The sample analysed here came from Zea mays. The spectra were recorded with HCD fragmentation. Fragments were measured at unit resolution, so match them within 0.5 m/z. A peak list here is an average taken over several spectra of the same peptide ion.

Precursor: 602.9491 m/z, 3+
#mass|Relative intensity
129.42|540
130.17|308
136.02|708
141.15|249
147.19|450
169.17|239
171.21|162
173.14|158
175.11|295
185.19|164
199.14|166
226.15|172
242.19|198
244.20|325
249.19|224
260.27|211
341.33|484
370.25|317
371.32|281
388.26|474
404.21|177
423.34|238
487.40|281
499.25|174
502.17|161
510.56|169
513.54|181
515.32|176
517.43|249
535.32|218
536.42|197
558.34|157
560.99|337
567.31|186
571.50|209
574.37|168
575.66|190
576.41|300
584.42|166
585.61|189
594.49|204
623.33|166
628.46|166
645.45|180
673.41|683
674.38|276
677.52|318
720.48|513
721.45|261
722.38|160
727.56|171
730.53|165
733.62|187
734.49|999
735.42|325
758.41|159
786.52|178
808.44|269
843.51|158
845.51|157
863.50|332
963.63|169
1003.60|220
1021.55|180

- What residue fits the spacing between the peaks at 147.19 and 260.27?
  The two peaks differ by 113.08; this matches leucine or isoleucine (L/I), residue mass 113.08.

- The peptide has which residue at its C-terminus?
  Lysine (K).

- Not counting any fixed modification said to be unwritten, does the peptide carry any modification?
  Yes. Modification entry: carbamidomethylation on C12.

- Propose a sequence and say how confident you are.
  SYHVDAIGTEGC[Carbamidomethyl]EQLK
Estimated confidence: 0.99

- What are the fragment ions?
  y6 at 734.49, Imm-Y at 136.02, b6 at 673.41, b3 or y3 at 388.26, y1 at 147.19, y7 at 863.50, y6 isotope at 735.42, b4++ at 244.20, y5 at 677.52, b3-H2O or y3-H2O at 370.25, b4 at 487.40, b6 isotope at 674.38, y4 at 517.43, y9-H2O at 1003.60, y2 at 260.27, y9 at 1021.55, b7 at 786.52, a5 or y15+++ at 574.37, b8 at 843.51, y7-H2O at 845.51

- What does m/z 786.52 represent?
  Ion b7 is the peak at m/z 786.52: the first 7 residues (SYHVDAI), charge 1+.

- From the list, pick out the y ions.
  y1, y2, y4, y5, y6, y7 and y9.

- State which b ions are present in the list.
  b4, b6, b7 and b8.